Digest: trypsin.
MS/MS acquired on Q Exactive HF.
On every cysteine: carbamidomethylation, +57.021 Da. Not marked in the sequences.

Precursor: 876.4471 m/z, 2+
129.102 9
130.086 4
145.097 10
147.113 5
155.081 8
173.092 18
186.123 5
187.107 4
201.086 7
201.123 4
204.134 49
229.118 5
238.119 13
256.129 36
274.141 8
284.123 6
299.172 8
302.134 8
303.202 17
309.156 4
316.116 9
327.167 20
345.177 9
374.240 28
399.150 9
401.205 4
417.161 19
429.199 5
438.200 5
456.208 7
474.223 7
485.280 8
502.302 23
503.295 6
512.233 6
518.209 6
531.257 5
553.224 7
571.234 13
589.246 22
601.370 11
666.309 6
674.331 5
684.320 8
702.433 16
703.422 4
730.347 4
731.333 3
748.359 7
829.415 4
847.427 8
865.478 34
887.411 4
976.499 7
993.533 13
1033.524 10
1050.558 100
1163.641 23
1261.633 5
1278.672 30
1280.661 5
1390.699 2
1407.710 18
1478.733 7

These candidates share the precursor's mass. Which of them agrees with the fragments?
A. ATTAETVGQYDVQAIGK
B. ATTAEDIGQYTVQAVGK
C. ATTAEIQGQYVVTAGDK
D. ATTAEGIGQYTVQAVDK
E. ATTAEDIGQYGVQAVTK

It's B: ATTAEDIGQYTVQAVGK.

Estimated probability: 99%
Peak annotations: 129.102: y1-H2O+; 130.086: y1-NH3+; 145.097: a2+; 147.113: y1+; 155.081: b2-H2O+; 173.092: b2+; 186.123: y2-H2O+; 187.107: y2-NH3+; 201.086: int. AE; 201.123: int. TV; 204.134: y2+; 229.118: int. DI; 256.129: b3-H2O+; 274.141: b3+; 284.123: int. TAE-H2O; 299.172: int. IGQ; 302.134: int. TAE; 303.202: y3+; 316.116: int. AED; 327.167: b4-H2O+; 345.177: b4+; 374.240: y4+; 417.161: int. TAED; 429.199: int. AEDI; 456.208: b5-H2O+; 474.223: b5+; 502.302: y5+; 571.234: b6-H2O+; 589.246: b6+; 601.370: y6+; 684.320: b7-H2O+; 865.478: y8+; 887.411: b9+; 993.533: y9+; 1033.524: y10-NH3+; 1050.558: y10+; 1163.641: y11+; 1261.633: y12-NH3+; 1278.672: y12+; 1407.710: y13+